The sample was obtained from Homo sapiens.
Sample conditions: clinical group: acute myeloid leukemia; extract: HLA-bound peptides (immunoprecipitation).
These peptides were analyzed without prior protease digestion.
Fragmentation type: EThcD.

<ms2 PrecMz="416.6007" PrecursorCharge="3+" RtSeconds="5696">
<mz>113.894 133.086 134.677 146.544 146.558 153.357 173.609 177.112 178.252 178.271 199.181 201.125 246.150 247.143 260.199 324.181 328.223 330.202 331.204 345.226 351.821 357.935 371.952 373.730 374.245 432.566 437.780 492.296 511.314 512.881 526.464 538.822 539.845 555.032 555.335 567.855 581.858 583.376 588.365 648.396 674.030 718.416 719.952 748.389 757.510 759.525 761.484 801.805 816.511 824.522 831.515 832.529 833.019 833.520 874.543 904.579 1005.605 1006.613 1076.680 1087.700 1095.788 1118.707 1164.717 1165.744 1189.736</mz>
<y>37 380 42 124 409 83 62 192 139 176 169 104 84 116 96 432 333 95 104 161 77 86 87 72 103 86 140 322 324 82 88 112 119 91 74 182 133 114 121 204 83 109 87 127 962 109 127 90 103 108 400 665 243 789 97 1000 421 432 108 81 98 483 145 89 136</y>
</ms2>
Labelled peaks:
199.181: a2
246.150: y4-NH3++
260.199: y2
345.226: z3
374.245: b3
437.780: y7++
492.296: z4
511.314: y8++
567.855: y9++
648.396: z5
757.510: c6
761.484: z6
904.579: c7
1006.613: z8+H
1118.707: c9
Peptide candidates: {"ILFPLRFTLK": "99%"}
Mods: none; Calculated monoisotopic mass: 1246.7802 Da; Precursor error: +0.1 ppm; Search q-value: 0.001; Protein match: TELO2-interacting protein 1 homolog (TTI1, O43156); Protein positions: 52-61; Order taken from the database: none